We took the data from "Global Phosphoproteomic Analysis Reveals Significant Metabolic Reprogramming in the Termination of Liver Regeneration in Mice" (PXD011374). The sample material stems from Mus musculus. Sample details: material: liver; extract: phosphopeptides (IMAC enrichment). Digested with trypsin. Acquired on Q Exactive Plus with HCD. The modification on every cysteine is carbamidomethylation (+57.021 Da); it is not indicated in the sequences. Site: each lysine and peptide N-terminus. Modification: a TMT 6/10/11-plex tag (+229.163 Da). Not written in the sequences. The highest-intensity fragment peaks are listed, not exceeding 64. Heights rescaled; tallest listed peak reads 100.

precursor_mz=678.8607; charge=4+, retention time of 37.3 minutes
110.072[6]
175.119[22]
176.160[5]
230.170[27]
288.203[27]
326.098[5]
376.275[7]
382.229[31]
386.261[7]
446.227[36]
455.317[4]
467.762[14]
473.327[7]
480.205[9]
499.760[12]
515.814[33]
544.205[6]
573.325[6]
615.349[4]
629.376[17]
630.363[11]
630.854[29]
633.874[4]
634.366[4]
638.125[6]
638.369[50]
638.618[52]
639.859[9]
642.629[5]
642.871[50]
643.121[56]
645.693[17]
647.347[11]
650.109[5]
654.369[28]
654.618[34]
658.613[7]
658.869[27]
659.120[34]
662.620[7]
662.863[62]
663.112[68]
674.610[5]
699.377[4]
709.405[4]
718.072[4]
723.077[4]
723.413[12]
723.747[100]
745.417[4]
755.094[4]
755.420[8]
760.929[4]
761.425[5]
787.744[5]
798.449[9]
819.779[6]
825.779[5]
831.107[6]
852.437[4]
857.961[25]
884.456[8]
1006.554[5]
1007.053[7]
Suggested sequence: M(+15.99)S(+79.97)PKPELTEDQKQEIR
Match probability: 90%
Mods: oxidation on M1 and phosphorylation on S2
Elemental formula: C105[13C]12H198N26[15N]3O39PS
Calculated mass: 2711.4174 Da
Intensity explained: 45%
Bonds covered: 6 of 15
From protein: Centrin-2 (Cetn2, Q9R1K9)
Organism: Mus musculus
Measured neutral mass: 2711.414 Da
Residues the ladder does not order: M1-S2, P3-K4, P5-E9, Q11-E14
Peak identities: 175.12 = y(1), 230.17 = cleaved tag, 288.20 = y(2), 446.23 = b(2)-H3PO4, 480.21 = b(2)-CH4SO, 499.76 = b(4)++, 515.81 = y(6)++, 544.21 = b(2), 573.33 = y(7)++, 654.37 = p-H3PO4++++, 654.62 = p-H3PO4++++ iso1, 662.86 = p-CH4SO++++, 663.11 = p-CH4SO++++ iso1, 674.61 = p-NH3++++, 723.75 = y(14)+++, 857.96 = y(12)++